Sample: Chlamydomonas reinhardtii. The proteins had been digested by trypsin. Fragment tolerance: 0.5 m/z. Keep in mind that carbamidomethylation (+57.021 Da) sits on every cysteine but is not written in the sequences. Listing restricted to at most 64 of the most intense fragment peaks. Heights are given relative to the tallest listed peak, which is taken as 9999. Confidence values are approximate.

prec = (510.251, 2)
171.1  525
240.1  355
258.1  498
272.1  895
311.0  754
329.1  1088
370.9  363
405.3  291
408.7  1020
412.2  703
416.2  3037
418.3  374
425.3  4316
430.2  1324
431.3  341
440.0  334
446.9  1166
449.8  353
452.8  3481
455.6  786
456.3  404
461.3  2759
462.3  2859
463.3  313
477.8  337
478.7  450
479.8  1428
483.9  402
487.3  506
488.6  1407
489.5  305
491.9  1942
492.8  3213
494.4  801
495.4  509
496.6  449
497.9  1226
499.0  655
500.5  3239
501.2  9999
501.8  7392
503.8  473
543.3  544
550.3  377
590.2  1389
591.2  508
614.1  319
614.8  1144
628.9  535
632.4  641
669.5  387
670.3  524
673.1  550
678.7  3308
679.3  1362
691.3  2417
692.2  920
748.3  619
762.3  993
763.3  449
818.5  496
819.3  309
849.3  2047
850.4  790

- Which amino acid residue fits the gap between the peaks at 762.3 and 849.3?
  Observed difference: 87.0. Matching residue: serine (S). Residue mass: 87.0.

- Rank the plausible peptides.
  * GLSATCTGPR, probability 0.99

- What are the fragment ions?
  * 272.1 = y2 +PR
* 762.3 = y7
* 849.3 = y8 +S
* 425.3 = y8 2+
* 171.1 = b2 +GL
* 258.1 = b3 +S
* 748.3 = b8
* 416.2 = y8-H2O 2+
* 240.1 = b3-H2O
* 329.1 = y3 or b4
* 430.2 = y4 or b5
* 590.2 = y5 or b6
* 691.3 = y6 or b7
* 501.2 = precursor-H2O 2+
* 763.3 = y7 13C
* 850.4 = y8 13C

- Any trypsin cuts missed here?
  None present.

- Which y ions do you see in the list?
  y2, y7 and y8.

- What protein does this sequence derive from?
  Pherophorin domain-containing protein (CHLRE_14g612633v5, A0A2K3CXE4), residues 10157 to 10166.